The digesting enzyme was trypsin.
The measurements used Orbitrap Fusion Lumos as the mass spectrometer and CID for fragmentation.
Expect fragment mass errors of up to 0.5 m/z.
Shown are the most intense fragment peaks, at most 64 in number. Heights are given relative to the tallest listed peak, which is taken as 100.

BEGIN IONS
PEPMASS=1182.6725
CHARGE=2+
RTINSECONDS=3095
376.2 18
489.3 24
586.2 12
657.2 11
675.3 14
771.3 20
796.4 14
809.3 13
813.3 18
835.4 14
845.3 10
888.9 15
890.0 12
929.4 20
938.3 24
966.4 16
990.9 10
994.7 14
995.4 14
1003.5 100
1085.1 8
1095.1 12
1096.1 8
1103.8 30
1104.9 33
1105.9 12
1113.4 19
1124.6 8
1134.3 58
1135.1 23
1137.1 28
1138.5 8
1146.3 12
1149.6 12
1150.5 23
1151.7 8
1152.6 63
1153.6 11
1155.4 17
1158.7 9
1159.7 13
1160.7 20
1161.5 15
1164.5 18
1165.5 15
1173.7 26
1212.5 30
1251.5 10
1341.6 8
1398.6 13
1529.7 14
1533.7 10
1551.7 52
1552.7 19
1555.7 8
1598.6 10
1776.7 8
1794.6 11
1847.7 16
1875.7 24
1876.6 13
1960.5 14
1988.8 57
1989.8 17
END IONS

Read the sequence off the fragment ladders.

The precursor has m/z 1182.6725 and charge 2+, which gives a neutral mass of 2363.330 Da.

y ions, from the C-terminus, starting at water plus a proton (19.018):
y1 376.2: +357.2 = K(+229.16)
y2 489.3: +113.1 = L/I
y? 675.3: +186.0 = possibly W, or A + D, or E + G, or S + V
y? 835.4: +160.1 = C(+57.02)
y? 966.4: +131.0 = M
y? 1113.4: +147.0 = F
y? 1212.5: +99.1 = V
y? 1341.6: +129.1 = E
y? 1551.7: +210.1 = possibly L/I + P
MH+ minus the last y ion: 812.6 = a stretch of undetermined residues

With a proton (1.007) as the starting point, the b ladder from the N-terminus reads:
b? 586.2: +585.2 = a stretch of undetermined residues
b? 657.2: +71.0 = A
b? 813.3: +156.1 = R
b? 1152.6: +339.3 = a stretch of undetermined residues
b? 1251.5: +98.9 = V
b? 1398.6: +147.1 = F
b? 1529.7: +131.1 = M
b? 1776.7: +247.0 = possibly C(+57.02) + S
b? 1988.8: +212.1 = possibly D + P, or L/I + V
Between the last b ion and the whole peptide (MH+ - H2O): 357.5 = K(+229.16)

b 1776.7 plus y 675.3 differs from the neutral mass plus two protons by 86.7 = S
b 1776.7 plus y 489.3 differs from the neutral mass plus two protons by 99.3 = V

These steps get as far as (585.2 Da)AR(210.1 Da)EVFMC(cam)SVLK(tmt), leaving the gaps open. L = Leu or Ile.

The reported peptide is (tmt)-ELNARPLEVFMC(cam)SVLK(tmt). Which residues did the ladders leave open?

585.2 = (tmt)-ELN (calculated 585.333)
210.1 = PL (calculated 210.137)
Peptide mass: 2363.311 Da (calculated).

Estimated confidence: 99%
Matched peaks: [(376.2, "y1"), (489.3, "y2"), (586.2, "b3"), (657.2, "b4"), (675.3, "y4"), (796.4, "b5-17"), (813.3, "b5"), (835.4, "y5"), (845.3, "b12(2+) or y12-18(2+)"), (888.9, "b13(2+)"), (966.4, "y6"), (1003.5, "y15(2+)"), (1113.4, "y7"), (1152.6, "b8"), (1153.6, "b8 isotope"), (1173.7, "precursor-18(2+)"), (1212.5, "y8"), (1251.5, "b9"), (1341.6, "y9"), (1398.6, "b10"), (1529.7, "b11"), (1533.7, "y11-18"), (1551.7, "y11"), (1552.7, "y11 isotope"), (1776.7, "b13"), (1988.8, "b15"), (1989.8, "b15 isotope")]